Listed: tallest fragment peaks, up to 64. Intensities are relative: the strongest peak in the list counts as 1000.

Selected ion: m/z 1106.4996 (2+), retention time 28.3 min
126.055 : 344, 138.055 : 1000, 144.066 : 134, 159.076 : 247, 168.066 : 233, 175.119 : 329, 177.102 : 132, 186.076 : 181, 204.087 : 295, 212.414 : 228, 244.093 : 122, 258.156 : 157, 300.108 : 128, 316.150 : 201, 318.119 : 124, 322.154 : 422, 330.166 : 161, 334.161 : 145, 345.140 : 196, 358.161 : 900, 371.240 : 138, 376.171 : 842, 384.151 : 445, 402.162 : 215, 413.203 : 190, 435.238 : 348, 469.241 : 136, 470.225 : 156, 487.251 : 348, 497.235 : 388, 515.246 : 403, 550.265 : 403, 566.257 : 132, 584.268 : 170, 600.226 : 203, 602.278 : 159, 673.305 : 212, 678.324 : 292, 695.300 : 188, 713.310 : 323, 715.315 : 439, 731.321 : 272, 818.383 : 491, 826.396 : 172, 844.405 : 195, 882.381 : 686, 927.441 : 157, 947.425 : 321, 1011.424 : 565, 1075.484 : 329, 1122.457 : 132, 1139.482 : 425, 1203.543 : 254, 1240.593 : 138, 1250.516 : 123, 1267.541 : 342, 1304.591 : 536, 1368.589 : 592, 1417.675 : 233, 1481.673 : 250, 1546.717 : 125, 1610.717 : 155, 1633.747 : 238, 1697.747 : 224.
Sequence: SAADGLSELTQQEGM(ox)QDIM(ox)R - confident, 99%
PTMs: oxidation on M15 and oxidation on M19 | Cleavages seen: 16 of 19 | Order not shown by the fragments: S1-A2, A3-D4, G14-M15
Peak labels:
126.055 : 344 unassigned, 138.055 : 1000 unassigned, 144.066 : 134 unassigned, 159.076 : 247 b2, 168.066 : 233 unassigned, 175.119 : 329 y1, 177.102 : 132 unassigned, 186.076 : 181 unassigned, 204.087 : 295 unassigned, 212.414 : 228 unassigned, 244.093 : 122 internal QD, 258.156 : 157 y2-CH4SO, 300.108 : 128 unassigned, 316.150 : 201 unassigned, 318.119 : 124 unassigned, 322.154 : 422 y2, 330.166 : 161 internal LSE, 334.161 : 145 unassigned, 345.140 : 196 b4, 358.161 : 900 unassigned, 371.240 : 138 y3-CH4SO, 376.171 : 842 unassigned, 384.151 : 445 b5-H2O, 402.162 : 215 b5, 413.203 : 190 unassigned, 435.238 : 348 y3, 469.241 : 136 unassigned, 470.225 : 156 unassigned, 487.251 : 348 a6, 497.235 : 388 b6-H2O, 515.246 : 403 b6, 550.265 : 403 y4, 566.257 : 132 unassigned, 584.268 : 170 b7-H2O, 600.226 : 203 unassigned, 602.278 : 159 b7, 673.305 : 212 unassigned, 678.324 : 292 y5, 695.300 : 188 unassigned, 713.310 : 323 b8-H2O, 715.315 : 439 unassigned, 731.321 : 272 b8, 818.383 : 491 y7-CH4SO, 826.396 : 172 b9-H2O, 844.405 : 195 b9, 882.381 : 686 y7, 927.441 : 157 b10-H2O, 947.425 : 321 y8-CH4SO, 1011.424 : 565 y8, 1075.484 : 329 y9-CH4SO, 1122.457 : 132 y9-NH3, 1139.482 : 425 y9, 1203.543 : 254 y10-CH4SO, 1240.593 : 138 unassigned, 1250.516 : 123 y10-NH3, 1267.541 : 342 y10, 1304.591 : 536 y11-CH4SO, 1368.589 : 592 y11, 1417.675 : 233 y12-CH4SO, 1481.673 : 250 y12, 1546.717 : 125 y13-CH4SO, 1610.717 : 155 y13, 1633.747 : 238 y14-CH4SO, 1697.747 : 224 y14.

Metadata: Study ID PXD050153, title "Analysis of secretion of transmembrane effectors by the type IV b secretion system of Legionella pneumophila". organism=Legionella pneumophila. Protease for the digest: trypsin. Spectra were recorded on Q Exactive using HCD fragmentation.